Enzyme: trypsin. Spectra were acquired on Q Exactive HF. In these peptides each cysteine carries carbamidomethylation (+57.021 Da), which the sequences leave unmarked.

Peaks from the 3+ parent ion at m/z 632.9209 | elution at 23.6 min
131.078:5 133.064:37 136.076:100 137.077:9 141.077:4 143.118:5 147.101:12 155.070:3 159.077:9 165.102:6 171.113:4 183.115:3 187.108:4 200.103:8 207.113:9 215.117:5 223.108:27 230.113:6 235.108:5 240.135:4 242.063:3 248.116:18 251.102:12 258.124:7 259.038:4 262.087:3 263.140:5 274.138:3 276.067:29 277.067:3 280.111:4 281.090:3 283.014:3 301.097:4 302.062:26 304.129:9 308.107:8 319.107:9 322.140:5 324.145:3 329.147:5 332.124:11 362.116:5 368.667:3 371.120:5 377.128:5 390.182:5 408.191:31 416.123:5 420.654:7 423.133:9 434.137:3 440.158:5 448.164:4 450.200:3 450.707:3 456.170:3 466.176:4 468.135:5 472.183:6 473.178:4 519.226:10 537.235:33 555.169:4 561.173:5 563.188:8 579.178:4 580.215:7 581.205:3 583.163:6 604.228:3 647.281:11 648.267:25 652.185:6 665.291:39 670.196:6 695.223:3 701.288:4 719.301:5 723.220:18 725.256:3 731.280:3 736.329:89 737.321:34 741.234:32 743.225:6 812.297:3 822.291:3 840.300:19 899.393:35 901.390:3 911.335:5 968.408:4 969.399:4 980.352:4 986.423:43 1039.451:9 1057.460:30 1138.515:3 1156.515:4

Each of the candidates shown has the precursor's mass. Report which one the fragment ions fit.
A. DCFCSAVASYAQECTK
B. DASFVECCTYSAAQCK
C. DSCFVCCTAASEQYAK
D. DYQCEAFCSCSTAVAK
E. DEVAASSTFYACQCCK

Pick A, DCFCSAVASYAQECTK. Tally of matched b and y ions: 16 for A, 0 for B, 0 for C, 0 for D and 0 for E.

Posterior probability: 99%
Assigned peaks: 136.076 imm(Y), 143.118 internal AV-CO, 159.077 internal SA, 171.113 internal AV, 200.103 internal AQ, 207.113 internal YA-CO, 223.108 internal SY-CO, 235.108 internal YA, 251.102 internal SY, 262.087 internal CT, 276.067 b2, 280.111 internal CF-CO, 301.097 internal CSA-H2O, 304.129 internal ASY-H2O, 308.107 internal CF, 319.107 internal CSA, 322.140 internal ASY, 324.145 y5-H2O++, 329.147 internal AQE, 368.667 y6++, 390.182 y3-H2O, 408.191 y3, 423.133 b3, 450.200 y7++, 466.176 internal FCSA, 468.135 internal CFC, 519.226 y4-H2O, 537.235 y4, 555.169 a4, 583.163 b4, 647.281 y5-H2O, 648.267 y5-NH3, 652.185 b5-H2O, 665.291 y5, 670.196 b5, 719.301 y6-NH3, 723.220 b6-H2O, 736.329 y6, 741.234 b6, 822.291 b7-H2O, 840.300 b7, 899.393 y7, 911.335 b8, 968.408 y8-H2O, 969.399 y8-NH3, 980.352 b9-H2O, 986.423 y8, 1039.451 y9-H2O, 1057.460 y9, 1138.515 y10-H2O